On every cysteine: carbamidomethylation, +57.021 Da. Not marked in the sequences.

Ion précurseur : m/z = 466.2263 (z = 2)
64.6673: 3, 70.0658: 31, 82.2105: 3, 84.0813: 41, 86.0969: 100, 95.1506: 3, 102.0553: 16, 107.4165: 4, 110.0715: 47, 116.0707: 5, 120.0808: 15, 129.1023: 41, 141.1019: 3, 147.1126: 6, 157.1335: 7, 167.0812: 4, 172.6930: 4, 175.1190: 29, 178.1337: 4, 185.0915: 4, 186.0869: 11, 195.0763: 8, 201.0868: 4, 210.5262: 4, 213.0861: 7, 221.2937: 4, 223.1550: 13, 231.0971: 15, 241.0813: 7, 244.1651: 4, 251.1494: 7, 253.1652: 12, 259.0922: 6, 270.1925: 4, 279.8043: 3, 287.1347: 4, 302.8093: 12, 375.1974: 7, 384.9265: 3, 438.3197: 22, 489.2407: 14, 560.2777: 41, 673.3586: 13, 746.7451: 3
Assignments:
175.1190 → y1
375.1974 → y3
489.2407 → y4
560.2777 → y5
673.3586 → y6
259.0922 → b2
287.1347 → y2-NH3
241.0813 → b2-H2O
102.0553 → a1
231.0971 → a2
186.0869 → internal AN
201.0868 → internal AE
86.0969 → Imm-L/I
Possible peptides:
1. EEIANAER (99%)
Modifications: none; Chemical formula: C37H62N12O16; Theoretical neutral mass: 930.4407 Da; Precursor mass error: -2.8 ppm; Share of listed intensity explained: 45%; Source protein: Eukaryotic translation initiation factor 3 subunit A (RPG1, P38249); Species: Saccharomyces cerevisiae; Precursor neutral mass: 930.438 Da; Order not shown by the fragments: A6-E7

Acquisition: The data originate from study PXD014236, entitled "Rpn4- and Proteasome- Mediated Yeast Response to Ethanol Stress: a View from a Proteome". Species: Saccharomyces cerevisiae. Sample conditions: medium: YPD. The sample was digested using trypsin. Spectra were acquired on Q Exactive HF.